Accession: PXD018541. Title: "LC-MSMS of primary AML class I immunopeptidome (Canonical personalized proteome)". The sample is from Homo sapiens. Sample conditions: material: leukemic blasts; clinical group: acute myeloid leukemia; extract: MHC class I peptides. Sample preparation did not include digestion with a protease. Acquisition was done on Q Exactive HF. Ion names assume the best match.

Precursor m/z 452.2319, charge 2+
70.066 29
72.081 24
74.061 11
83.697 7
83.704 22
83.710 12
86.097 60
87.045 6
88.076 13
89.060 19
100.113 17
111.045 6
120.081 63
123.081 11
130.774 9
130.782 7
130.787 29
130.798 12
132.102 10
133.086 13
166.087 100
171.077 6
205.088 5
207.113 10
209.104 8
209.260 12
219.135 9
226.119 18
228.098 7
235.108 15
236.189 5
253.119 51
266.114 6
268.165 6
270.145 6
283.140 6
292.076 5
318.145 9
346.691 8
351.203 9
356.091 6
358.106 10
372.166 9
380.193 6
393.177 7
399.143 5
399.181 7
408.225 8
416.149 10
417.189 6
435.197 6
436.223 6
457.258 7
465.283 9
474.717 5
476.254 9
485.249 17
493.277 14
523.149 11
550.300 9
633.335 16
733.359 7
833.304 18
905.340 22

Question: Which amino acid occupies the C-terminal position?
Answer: It is phenylalanine (F).

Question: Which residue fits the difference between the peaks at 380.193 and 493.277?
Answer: Between the peaks lies a gap of 113.084, matching leucine or isoleucine (L/I), for which the residue mass is 113.084.

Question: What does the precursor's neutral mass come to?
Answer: With 1.00728 as the proton mass, (m/z − 1.00728) × 2 = 902.449 Da.

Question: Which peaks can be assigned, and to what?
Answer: {"y1 +F": 166.087, "y2 +S": 253.119, "b2 +PQ": 226.119, "b3 +G": 283.140, "b4 +P": 380.193, "b5 +L": 493.277, "b6 +G": 550.300, "y2-H2O": 235.108, "y4-H2O": 393.177, "b3-NH3": 266.114, "b5-NH3": 476.254, "b7-H2O": 633.335, "a5": 465.283, "internal GPL": 268.165, "Imm-P": 70.066, "Imm-T": 74.061, "Imm-L/I": 86.097, "Imm-F": 120.081}

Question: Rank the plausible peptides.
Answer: PQGPLGTSF (0.99)

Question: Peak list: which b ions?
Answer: b2, b3, b4, b5 and b6.

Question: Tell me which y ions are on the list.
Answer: y1 and y2.

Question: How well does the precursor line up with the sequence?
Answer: m/z calculated: 452.2322. Resulting error: -0.6 ppm.